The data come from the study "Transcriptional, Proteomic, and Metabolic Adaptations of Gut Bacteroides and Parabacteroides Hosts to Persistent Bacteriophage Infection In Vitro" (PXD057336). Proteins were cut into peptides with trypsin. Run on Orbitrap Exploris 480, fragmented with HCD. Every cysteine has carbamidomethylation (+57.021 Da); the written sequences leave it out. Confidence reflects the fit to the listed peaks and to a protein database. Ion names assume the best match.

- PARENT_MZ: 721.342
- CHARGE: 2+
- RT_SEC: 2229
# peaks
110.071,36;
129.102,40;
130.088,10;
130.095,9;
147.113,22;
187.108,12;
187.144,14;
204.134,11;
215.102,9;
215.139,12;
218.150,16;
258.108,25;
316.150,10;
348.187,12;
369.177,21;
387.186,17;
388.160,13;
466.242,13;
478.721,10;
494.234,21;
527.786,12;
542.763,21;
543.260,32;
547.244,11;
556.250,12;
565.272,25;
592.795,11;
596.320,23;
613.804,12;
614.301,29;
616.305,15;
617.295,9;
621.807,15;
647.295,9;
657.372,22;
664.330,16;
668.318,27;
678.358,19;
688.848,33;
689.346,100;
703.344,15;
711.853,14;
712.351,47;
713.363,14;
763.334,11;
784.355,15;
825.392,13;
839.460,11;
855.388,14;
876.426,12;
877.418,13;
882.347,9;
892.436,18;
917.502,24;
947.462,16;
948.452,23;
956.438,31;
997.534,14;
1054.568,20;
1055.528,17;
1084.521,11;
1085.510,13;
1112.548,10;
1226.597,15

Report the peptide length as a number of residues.
The peptide has 13 residues.

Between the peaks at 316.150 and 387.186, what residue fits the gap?
It works out to 71.036, which fits alanine (A) (residue mass 71.037).

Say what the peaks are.
  647.295 y5
  784.355 y6 +H
  855.388 y7 +A
  956.438 y8 +T
  478.721 y8(2+)
  614.301 y11(2+) +TAV
  215.102 b2 +DV
  316.150 b3 +T
  387.186 b4 +A
  892.436 y8-64
  369.177 b4-18
  187.108 a2
  689.346 prec-64(2+)
  712.351 prec-18(2+)
  110.071 Imm-H

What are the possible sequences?
* DVTAVTAHM[Oxidation]NNPR	0.99

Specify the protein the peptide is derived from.
Gfo/Idh/MocA family oxidoreductase (GAN75_11920, A0A7J5JZU1, Bacteroides thetaiotaomicron), residues 187 to 199 (other genes whose proteins hold it: 8).

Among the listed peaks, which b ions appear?
b2, b3 and b4.